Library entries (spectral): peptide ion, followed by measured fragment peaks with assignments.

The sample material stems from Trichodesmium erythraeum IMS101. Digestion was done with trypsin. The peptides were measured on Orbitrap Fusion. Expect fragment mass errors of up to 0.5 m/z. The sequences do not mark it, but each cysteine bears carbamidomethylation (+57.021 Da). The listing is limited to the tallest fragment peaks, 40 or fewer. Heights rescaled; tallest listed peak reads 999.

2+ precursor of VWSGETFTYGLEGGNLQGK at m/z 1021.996
127.51 329
128.82 253
187.01 280 y2-17
242.11 357
258.08 366 a2
274.01 335
286.14 381 b2
314.10 313 y3-18
315.05 389 y3-17
317.03 245
332.10 264 y3
342.12 245
415.09 214
425.12 365
444.07 273
445.17 323 y4
559.17 364 b5 or y5
560.24 232
582.13 286
587.24 218
597.26 230
599.17 231 y6-17
616.17 320 y6
625.11 504
673.25 999 y7
738.25 212
802.34 579 y8
803.29 360 y8 isotope
853.20 245
935.50 284
972.48 437 y10
973.42 287 y10 isotope
997.57 267
1135.45 375 y11
1160.48 410
1191.49 226
1192.51 234
1236.49 379 y12
1237.47 347 y12 isotope
1485.56 268
Certainty: confident